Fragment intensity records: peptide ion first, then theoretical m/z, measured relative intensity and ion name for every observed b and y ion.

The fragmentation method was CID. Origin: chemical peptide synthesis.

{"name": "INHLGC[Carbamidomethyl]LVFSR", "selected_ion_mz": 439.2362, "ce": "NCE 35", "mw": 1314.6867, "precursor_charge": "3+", "peaks": [[175.119, 21, "y1"], [183.100, 78, "b3 2+"], [205.113, 45, "y3 2+"], [228.134, 53, "b2"], [254.648, 65, "y4 2+"], [262.151, 72, "y2"], [268.153, 10, "b5 2+"], [311.190, 59, "y5 2+"], [348.168, 115, "b6 2+"], [365.193, 39, "b3"], [391.205, 151, "y6 2+"], [404.710, 201, "b7 2+"], [409.219, 999, "y3"], [454.245, 236, "b8 2+"], [476.258, 34, "y8 2+"], [478.277, 29, "b4"], [508.288, 408, "y4"], [527.779, 86, "b9 2+"], [535.299, 198, "b5"], [544.787, 164, "y9 2+"], [571.295, 29, "b10 2+"], [601.809, 82, "y10 2+"], [621.372, 109, "y5"], [695.329, 147, "b6"], [781.403, 5, "y6"], [808.413, 109, "b7"], [907.482, 15, "b8"]]}

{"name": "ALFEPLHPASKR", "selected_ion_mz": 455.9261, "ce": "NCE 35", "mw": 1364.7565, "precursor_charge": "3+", "peaks": [[152.111, 1, "y2 2+"], [175.119, 5, "y1"], [185.128, 62, "b2"], [195.627, 1, "y3 2+"], [231.145, 1, "y4 2+"], [279.672, 4, "y5 2+"], [303.214, 2, "y2"], [332.197, 17, "b3"], [348.201, 34, "y6 2+"], [390.246, 4, "y3"], [404.721, 5, "b7 2+"], [404.743, 5, "y7 2+"], [461.239, 2, "b4"], [461.283, 2, "y4"], [517.791, 85, "y9 2+"], [558.292, 20, "b5"], [558.336, 20, "y5"], [591.325, 999, "y10 2+"], [596.330, 3, "b11 2+"], [647.867, 6, "y11 2+"], [671.376, 1, "b6"], [695.395, 3, "y6"], [808.435, 1, "b7"], [808.479, 1, "y7"], [905.488, 1, "b8"], [905.532, 1, "y8"]]}

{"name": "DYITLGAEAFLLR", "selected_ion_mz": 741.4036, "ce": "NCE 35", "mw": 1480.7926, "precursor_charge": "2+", "peaks": [[279.098, 75, "b2"], [288.203, 112, "y2"], [392.182, 73, "b3"], [401.287, 189, "y3"], [438.751, 1, "y8 2+"], [493.229, 95, "b4"], [545.816, 18, "y10 2+"], [548.355, 318, "y4"], [602.358, 103, "y11 2+"], [606.313, 217, "b5"], [619.393, 192, "y5"], [663.335, 117, "b6"], [683.890, 5, "y12 2+"], [734.372, 34, "b7"], [748.435, 228, "y6"], [819.472, 212, "y7"], [863.415, 119, "b8"], [876.494, 999, "y8"], [934.452, 231, "b9"], [989.578, 174, "y9"], [1081.520, 163, "b10"], [1090.625, 315, "y10"], [1194.604, 152, "b11"], [1203.710, 32, "y11"], [1307.688, 121, "b12"]]}